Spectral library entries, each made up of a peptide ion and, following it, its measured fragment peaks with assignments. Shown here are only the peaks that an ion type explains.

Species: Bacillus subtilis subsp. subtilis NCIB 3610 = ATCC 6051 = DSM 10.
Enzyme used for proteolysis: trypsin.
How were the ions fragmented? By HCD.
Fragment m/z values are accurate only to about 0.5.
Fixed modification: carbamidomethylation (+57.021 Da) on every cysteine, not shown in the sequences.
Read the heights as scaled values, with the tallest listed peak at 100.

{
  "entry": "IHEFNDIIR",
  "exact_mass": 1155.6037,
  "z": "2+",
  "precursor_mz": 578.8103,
  "m_z": [223.17, 251.19, 380.22, 401.25, 522.20, 570.19, 777.29, 778.30, 906.43, 907.49],
  "rel_int": [20, 55, 16, 17, 93, 40, 44, 13, 100, 22],
  "label": ["a2", "b2", "b3", "y3", "y8^2", "prec-H2O^2", "y6", "y6 13C", "y7", "y7 13C"]
}
Assignment confidence: 0.98